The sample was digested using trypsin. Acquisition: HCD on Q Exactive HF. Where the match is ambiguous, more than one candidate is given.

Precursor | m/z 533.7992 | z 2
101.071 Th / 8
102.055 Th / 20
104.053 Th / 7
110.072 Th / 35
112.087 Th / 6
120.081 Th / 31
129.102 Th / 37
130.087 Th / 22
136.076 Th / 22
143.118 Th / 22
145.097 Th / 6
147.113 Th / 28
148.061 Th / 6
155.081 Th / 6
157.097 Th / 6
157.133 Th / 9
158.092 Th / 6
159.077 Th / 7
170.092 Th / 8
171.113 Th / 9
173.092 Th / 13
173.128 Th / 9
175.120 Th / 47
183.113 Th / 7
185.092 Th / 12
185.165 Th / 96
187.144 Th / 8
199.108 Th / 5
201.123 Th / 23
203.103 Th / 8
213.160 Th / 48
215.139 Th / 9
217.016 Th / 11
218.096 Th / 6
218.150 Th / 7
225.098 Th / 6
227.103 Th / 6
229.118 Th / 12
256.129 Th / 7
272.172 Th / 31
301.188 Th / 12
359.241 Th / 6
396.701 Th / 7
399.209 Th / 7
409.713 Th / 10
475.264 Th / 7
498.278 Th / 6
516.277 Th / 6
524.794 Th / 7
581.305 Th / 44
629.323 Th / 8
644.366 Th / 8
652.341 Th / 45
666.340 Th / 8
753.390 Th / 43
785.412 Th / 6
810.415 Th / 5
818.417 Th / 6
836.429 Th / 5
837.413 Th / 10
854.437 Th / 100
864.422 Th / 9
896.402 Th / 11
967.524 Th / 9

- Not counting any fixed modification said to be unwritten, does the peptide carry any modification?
  No modification to report.

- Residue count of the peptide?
  Length: 10 residues.

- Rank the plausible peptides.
  VLTTAGSYVR
Conf.: confident
Also possible: n/a

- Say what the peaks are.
  854.44	y8
185.17	a2
213.16	b2
175.12	y1
652.34	y6
581.31	y5
753.39	y7
136.08	Imm-Y
173.09	internal TA
185.09	internal TT-H2O
837.41	y8-NH3
215.14	internal LT
967.52	y9
203.10	internal TT
187.14	internal LT-CO
475.26	y9-H2O++
524.79	prec-H2O++
158.09	y1-NH3
155.08	internal TA-H2O
145.10	internal TA-CO
112.09	Imm-R-NH3
836.43	y8-H2O

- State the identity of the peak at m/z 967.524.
  The ion at m/z 967.524 is y9, corresponding to the last 9 residues (LTTAGSYVR), charge 1+.

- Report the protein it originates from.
  AP-1 complex subunit gamma-1 (AP1G1, O43747), residues 425 to 434.